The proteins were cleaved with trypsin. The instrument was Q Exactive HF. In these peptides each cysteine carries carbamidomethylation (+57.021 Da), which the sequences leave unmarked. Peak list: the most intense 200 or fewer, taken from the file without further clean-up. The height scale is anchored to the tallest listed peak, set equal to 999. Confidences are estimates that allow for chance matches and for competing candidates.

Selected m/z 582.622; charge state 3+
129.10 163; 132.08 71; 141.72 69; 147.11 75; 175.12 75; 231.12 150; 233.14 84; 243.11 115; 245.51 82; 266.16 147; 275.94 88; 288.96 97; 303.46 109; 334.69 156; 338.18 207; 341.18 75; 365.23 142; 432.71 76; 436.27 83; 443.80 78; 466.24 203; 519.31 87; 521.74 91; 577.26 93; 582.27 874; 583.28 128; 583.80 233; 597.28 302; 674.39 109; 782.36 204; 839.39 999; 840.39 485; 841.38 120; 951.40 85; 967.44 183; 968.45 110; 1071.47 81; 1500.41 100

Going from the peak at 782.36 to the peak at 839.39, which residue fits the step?
The spacing comes out at 57.03. That corresponds to glycine (G), residue mass 57.02.

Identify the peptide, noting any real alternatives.
KHVATNQQGGQMQYR [near certain]

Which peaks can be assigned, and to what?
175.12 -> y(1), 243.11 -> internal-NQ, 266.16 -> b(2), 338.18 -> y(2), 365.23 -> b(3), 436.27 -> b(4), 466.24 -> y(3), 519.31 -> b(5)-H2O, 597.28 -> y(4), 782.36 -> y(6), 839.39 -> y(7), 840.39 -> y(7) isotope, 967.44 -> y(8), 968.45 -> y(8) isotope

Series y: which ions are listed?
y1, y2, y3, y4, y6, y7 and y8.

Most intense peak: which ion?
m/z 839.39, ion y(7), the last 7 residues (GGQMQYR), charge 1+.

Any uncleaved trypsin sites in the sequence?
Missed sites: 1, after K1.

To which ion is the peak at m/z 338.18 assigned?
The signal at m/z 338.18 is annotated y(2): the last 2 residues (YR), charge 1+.